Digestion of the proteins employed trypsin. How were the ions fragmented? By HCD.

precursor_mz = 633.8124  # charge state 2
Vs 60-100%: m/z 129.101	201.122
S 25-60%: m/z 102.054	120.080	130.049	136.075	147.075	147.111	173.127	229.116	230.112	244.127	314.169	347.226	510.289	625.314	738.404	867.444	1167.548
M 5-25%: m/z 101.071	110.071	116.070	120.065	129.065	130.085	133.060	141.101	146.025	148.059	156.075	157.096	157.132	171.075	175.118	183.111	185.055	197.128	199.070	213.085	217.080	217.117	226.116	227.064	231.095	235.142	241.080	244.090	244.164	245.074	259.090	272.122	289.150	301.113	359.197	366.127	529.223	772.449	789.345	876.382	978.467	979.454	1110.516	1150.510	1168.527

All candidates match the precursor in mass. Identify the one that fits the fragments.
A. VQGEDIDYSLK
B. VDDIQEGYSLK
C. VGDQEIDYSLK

C (VGDQEIDYSLK). Matching the b and y ions to the spectrum gives 7 for A, 4 for B and 11 for C.

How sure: 99%
Fragment annotation:
m/z 101.071: imm(Q)
m/z 102.054: imm(E)
m/z 129.101: a2
m/z 130.085: y1-NH3
m/z 136.075: imm(Y)
m/z 147.111: y1
m/z 157.096: b2
m/z 244.127: a3
m/z 272.122: b3
m/z 301.113: internal-GDQ
m/z 347.226: y3
m/z 366.127: internal-DYS
m/z 510.289: y4
m/z 529.223: b5
m/z 625.314: y5
m/z 738.404: y6
m/z 867.444: y7
m/z 978.467: y8-NH3
m/z 1110.516: y9
m/z 1150.510: y10-NH3
m/z 1167.548: y10